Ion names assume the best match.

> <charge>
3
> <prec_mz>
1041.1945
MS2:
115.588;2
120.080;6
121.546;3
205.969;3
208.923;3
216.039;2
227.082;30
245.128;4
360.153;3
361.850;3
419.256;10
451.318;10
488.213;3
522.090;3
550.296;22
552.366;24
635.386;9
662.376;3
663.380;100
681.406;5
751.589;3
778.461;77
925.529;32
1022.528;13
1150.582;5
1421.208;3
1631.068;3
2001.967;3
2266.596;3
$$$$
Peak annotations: 451.318 y(1); 552.366 y(2); 681.406 y(3); 778.461 y(4); 925.529 y(5); 419.256 b(1); 550.296 b(2); 663.380 b(3); 1022.528 b(6); 1150.582 b(7); 635.386 a(3); 245.128 internal PF; 360.153 internal PFD; 488.213 internal PFDQ; 120.080 Imm-F
Best match: (tmtpro)-NMIPFDQM(ox)TIDDLNEVFPETK(tmtpro)
Certainty: 99%
Next best: -
Calculated monoisotopic mass: 3120.5645 Da
Bonds covered: 10 of 20
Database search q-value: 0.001
Protein's organism: Rattus norvegicus
Order not shown by the fragments: P4-D6, M8-V16

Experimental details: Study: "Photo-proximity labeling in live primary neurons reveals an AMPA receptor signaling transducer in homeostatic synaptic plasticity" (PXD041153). The sample was obtained from Rattus norvegicus. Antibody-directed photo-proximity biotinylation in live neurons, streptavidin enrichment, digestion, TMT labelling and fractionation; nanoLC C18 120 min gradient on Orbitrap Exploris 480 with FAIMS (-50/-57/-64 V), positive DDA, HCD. The sample: material: primary neurons. Proteolysis was carried out with trypsin. Spectra from Orbitrap Exploris 480. Where isotope peaks gave a fragment's charge, it was converted to its singly charged m/z.